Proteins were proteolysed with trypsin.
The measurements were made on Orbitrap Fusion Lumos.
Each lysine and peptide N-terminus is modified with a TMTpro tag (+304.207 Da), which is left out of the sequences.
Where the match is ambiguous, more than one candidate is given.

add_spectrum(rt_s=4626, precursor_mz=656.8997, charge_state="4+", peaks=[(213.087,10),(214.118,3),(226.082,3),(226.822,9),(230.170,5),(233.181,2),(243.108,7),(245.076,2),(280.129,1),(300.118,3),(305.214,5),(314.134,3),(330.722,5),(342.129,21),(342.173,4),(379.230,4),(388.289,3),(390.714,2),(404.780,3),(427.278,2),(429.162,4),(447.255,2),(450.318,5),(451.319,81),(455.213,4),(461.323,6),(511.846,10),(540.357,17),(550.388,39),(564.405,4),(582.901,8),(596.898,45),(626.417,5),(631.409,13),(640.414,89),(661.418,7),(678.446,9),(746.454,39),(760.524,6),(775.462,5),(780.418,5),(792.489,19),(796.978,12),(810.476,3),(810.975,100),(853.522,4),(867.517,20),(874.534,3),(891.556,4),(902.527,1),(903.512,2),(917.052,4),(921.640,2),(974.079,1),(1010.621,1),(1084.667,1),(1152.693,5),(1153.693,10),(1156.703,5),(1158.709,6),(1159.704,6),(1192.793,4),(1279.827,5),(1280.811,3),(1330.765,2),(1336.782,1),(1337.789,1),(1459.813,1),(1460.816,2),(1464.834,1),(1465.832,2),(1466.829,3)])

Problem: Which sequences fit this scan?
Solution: KALTGLSPDEIVNQVK
Match probability: 99%

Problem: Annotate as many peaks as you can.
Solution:
mz,ion
213.09,internal PD
214.12,internal VN
243.11,internal NQ
245.08,internal DE
300.12,internal SPD
305.21,tag ion
342.13,internal PDE
404.78,b2²⁺
429.16,internal SPDE
451.32,y1
455.21,internal PDEI
461.32,b3²⁺
511.85,b4²⁺
540.36,b5²⁺
550.39,y2
596.90,b6²⁺
631.41,b7-H2O²⁺
640.41,b7²⁺
661.42,y3-NH3
678.45,y3
746.45,b9²⁺
775.46,y4-NH3
792.49,y4
810.98,b10²⁺
867.52,b11²⁺
874.53,y5-NH3
891.56,y5
917.05,b12²⁺
921.64,b3
974.08,b13²⁺
1192.79,b6
1279.83,b7

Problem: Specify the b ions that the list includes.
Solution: b2, b3, b4, b5, b6, b7, b9, b10, b11, b12 and b13.